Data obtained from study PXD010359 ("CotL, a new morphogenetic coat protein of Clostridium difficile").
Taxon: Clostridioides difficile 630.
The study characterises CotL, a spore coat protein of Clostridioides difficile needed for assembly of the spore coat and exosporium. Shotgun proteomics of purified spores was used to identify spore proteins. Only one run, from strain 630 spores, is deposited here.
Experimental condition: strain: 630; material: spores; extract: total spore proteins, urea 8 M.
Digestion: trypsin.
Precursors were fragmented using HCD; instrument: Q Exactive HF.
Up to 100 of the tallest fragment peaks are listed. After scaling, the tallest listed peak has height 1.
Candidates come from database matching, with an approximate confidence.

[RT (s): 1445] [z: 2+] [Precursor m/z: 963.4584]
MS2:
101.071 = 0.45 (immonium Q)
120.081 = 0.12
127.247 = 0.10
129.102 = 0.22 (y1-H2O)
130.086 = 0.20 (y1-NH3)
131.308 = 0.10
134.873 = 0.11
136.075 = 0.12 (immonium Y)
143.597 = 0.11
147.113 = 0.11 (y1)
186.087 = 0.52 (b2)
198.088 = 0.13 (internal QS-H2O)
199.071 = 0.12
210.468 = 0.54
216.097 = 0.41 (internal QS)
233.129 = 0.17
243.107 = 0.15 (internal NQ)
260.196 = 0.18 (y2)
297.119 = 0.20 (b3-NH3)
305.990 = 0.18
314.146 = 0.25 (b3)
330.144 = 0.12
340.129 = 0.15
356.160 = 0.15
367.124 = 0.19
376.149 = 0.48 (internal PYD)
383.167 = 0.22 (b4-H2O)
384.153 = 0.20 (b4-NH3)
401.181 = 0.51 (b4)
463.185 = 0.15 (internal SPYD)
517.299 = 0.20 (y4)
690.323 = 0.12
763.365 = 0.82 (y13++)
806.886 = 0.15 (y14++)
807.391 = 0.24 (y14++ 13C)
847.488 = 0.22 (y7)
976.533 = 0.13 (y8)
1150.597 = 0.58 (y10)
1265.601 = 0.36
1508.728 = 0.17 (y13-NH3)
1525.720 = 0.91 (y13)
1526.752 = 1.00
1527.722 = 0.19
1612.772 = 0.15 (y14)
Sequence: ANQSPYDSSETTKEQIK
Assignment confidence: 99%
Also possible: none close
Mods: none | Calculated mass: 1924.9014 Da | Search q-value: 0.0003 | Protein's organism: Clostridioides difficile | Stretches of unproven order: A1-N2, P5-D7, T11-K13, E14-Q15